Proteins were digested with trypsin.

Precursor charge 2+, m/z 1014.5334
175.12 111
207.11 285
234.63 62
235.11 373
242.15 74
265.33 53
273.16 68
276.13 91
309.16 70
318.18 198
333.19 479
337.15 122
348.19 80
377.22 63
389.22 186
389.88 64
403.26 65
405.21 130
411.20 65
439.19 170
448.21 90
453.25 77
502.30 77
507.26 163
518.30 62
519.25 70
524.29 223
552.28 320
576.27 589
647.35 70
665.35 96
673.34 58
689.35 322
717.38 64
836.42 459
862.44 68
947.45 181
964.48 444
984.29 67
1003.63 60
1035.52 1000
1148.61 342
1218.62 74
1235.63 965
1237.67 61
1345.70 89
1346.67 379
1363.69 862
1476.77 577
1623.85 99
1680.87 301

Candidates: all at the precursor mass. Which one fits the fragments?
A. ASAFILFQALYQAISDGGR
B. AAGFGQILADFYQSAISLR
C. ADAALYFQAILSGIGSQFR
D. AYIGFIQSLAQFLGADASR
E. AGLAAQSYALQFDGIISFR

AYIGFIQSLAQFLGADASR, choice D. Matches (b and y ions) = 1 for A, 1 for B, 1 for C, 19 for D and 2 for E.

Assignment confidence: 0.99
Fragment ions: 175.12 -> y1+, 207.11 -> a2+, 235.11 -> b2+, 242.15 -> internal IQ, 276.13 -> internal QF, 318.18 -> internal IGF, 333.19 -> y3+, 348.19 -> b3+, 377.22 -> a4+, 389.22 -> internal FIQ, 405.21 -> b4+, 448.21 -> y4+, 519.25 -> y5+, 524.29 -> a5+, 552.28 -> b5+, 576.27 -> y6+, 647.35 -> b6-H2O+, 673.34 -> y13-H2O++, 689.35 -> y7+, 836.42 -> y8+, 862.44 -> b8-H2O+, 947.45 -> y9-NH3+, 964.48 -> y9+, 1035.52 -> y10+, 1148.61 -> y11+, 1218.62 -> y12-NH3+, 1235.63 -> y12+, 1346.67 -> y13-NH3+, 1363.69 -> y13+, 1476.77 -> y14+, 1623.85 -> y15+, 1680.87 -> y16+